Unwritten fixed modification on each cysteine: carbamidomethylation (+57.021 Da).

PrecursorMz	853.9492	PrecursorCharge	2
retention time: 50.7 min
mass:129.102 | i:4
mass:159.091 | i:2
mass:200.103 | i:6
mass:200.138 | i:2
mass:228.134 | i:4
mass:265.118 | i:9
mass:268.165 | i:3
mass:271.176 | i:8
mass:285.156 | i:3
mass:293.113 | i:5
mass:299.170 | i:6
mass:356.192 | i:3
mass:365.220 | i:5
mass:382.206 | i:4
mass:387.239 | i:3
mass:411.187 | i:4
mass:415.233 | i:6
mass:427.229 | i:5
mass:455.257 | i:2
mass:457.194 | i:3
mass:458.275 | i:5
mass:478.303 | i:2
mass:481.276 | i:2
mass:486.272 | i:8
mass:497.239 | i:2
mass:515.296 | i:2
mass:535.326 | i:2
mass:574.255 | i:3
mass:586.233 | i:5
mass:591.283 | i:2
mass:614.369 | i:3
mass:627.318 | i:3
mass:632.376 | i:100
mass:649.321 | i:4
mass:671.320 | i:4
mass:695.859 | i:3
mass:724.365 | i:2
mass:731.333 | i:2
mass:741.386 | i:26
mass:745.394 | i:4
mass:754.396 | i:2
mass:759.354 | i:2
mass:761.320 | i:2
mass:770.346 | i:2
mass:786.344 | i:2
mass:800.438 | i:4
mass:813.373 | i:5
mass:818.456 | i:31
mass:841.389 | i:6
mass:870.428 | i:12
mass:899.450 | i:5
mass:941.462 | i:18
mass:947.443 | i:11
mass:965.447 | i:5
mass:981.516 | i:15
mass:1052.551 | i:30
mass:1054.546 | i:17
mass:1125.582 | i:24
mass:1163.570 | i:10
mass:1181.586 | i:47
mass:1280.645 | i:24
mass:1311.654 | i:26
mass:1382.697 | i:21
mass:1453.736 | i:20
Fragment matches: {"129.102": "y1-H2O", "159.091": "imm. W", "200.103": "b3", "200.138": "y2-H2O", "228.134": "int. VQ", "268.165": "int. PGL", "271.176": "a4", "285.156": "int. GVQ", "299.170": "b4", "356.192": "int. AGVQ", "365.220": "y3", "415.233": "int. PGLF", "427.229": "b5", "478.303": "y4", "486.272": "int. PGLFA", "535.326": "y5", "632.376": "y6", "695.859": "y12-H2O^2", "745.394": "y13-H2O^2", "754.396": "y13^2", "818.456": "y7", "981.516": "y8", "1052.551": "y9", "1163.570": "y10-H2O", "1181.586": "y10", "1280.645": "y11"}
Assignment: AAGVQVEAYWPGLFAK (99%)
Modifications: none
Elemental formula: C82H119N19O21
Calculated mass: 1705.8828 Da
Precursor error: +0.6 ppm
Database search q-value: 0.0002
Protein: 60S acidic ribosomal protein P1 (PPAR00522_LOCUS18497, A0A7S0YPJ6)
Location: 57-72
Measured neutral mass: 1705.884 Da

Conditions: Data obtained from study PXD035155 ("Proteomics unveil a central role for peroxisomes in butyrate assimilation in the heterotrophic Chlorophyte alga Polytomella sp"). This sample is of Polytomella sp. SAG 198.80 origin. Conditions of this sample: strain: SAG 198.80; material: cells; medium: HBP medium with butyrate (1 gC/L); time: exponential growth phase. Digestion: trypsin. Acquisition instrument: Q Exactive HF.